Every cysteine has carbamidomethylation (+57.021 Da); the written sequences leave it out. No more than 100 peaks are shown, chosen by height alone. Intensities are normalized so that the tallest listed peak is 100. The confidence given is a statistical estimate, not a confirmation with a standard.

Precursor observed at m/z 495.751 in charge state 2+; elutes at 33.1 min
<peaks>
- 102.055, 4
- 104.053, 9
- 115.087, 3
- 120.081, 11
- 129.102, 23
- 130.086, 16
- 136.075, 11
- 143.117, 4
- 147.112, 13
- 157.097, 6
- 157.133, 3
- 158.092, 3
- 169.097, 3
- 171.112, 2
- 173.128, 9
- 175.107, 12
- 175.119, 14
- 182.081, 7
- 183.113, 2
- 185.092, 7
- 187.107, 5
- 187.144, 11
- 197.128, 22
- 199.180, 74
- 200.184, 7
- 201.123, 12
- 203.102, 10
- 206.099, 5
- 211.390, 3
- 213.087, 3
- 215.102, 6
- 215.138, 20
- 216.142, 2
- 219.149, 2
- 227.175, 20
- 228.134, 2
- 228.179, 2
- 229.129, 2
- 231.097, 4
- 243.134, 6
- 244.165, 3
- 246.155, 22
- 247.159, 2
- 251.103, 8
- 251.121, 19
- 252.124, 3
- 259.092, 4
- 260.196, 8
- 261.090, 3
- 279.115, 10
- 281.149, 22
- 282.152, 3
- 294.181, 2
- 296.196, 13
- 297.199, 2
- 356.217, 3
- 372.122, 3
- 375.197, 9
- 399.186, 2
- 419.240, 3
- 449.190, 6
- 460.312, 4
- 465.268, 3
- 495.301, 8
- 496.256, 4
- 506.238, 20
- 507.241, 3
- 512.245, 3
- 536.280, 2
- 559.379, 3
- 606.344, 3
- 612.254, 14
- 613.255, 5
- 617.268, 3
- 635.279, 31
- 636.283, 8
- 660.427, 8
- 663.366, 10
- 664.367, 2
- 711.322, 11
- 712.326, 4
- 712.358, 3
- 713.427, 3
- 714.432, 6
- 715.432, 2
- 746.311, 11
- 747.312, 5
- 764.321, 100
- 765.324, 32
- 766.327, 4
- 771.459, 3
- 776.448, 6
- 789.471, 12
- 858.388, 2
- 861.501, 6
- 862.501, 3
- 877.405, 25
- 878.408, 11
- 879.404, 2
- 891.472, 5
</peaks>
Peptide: LLEEMEAR
Probability correct: 0.99
Not ruled out: none in contention
Mods: none
Elemental formula: C41H71N11O15S
Explained intensity: 51%
Protein match: Protein lin-7 homolog (LOC116293840, A0A6P8HQ15)
Neutral mass: 989.487 Da
Residues whose order the peaks leave open: none
Fragment ions: 102.055: imm(E), 104.053: imm(M), 158.092: y1-17, 175.119: y1, 199.180: a2, 200.184: a2 13C, 215.138: internal LE-28, 216.142: internal LE-28 13C, 227.175: b2, 228.179: b2 13C, 229.129: y2-17, 231.097: internal EE-28, 243.134: internal LE, 246.155: y2, 247.159: y2 13C, 259.092: internal EE, 261.090: internal EM, 356.217: b3, 375.197: y3, 506.238: y4, 507.241: y4 13C, 617.268: y5-18, 635.279: y5, 636.283: y5 13C, 746.311: y6-18, 747.312: y6-18 13C, 764.321: y6, 765.324: y6 13C, 766.327: y6 13C2, 877.405: y7, 878.408: y7 13C, 879.404: y7 13C2

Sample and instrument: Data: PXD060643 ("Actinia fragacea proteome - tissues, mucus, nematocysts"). The biological source of the sample is Actinia fragacea. Experimental condition: material: nematocysts; extract: SDT buffer protein extract, trypsin digest. The protease here was trypsin. Instrument of acquisition: Q Exactive HF.